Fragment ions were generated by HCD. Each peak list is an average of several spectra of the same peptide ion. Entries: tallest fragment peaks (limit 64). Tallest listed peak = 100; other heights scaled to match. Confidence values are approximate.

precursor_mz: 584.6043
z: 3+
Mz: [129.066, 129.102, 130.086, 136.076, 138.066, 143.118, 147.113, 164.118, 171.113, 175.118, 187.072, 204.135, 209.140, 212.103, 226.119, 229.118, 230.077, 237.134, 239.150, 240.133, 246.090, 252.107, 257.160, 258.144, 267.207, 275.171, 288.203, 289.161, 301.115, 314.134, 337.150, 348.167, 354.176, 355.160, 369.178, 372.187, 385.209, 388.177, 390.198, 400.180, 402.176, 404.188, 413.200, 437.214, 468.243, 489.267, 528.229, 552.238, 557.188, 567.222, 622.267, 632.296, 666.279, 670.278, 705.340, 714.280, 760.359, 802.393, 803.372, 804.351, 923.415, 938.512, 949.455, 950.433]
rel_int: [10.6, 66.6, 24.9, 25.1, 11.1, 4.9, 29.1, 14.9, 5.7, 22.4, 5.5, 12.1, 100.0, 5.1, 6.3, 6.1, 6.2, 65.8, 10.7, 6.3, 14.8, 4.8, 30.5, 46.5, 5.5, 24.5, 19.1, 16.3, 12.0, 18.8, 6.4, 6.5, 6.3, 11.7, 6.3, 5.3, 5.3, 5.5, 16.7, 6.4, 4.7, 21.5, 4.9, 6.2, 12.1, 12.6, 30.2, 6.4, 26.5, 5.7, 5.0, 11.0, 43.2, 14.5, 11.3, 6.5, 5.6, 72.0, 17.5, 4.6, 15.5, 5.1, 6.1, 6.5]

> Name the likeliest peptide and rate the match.
HVEAN[Deamidated]GGHFPTDVDQK
Match confidence: 0.99

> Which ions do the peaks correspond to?
- 129.102: y1-H2O
- 130.086: y1-NH3
- 147.113: y1
- 187.072: internal AN[Deamidated]
- 209.140: a2
- 229.118: internal VE
- 230.077: internal N[Deamidated]GG
- 237.134: b2
- 252.107: internal GGH
- 257.160: y2-H2O
- 258.144: y2-NH3
- 275.171: y2
- 301.115: internal AN[Deamidated]GG
- 314.134: internal PTD
- 348.167: b3-H2O
- 372.187: y3-H2O
- 390.198: y3
- 402.176: b8++
- 413.200: internal PTDV
- 437.214: b4
- 489.267: y4
- 528.229: internal PTDVD
- 552.238: b5
- 666.279: b7
- 705.340: y6
- 802.393: y7
- 949.455: y8

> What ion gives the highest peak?
The ion at m/z 209.140 is a2, corresponding to the first 2 residues (HV), charge 1+, minus CO.

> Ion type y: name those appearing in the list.
y1, y2, y3, y4, y6, y7 and y8.

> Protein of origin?
Potassium-transporting ATPase ATP-binding subunit (kdpB, P03960), residues 404 to 419.

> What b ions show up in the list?
b2, b4, b5, b7 and b8.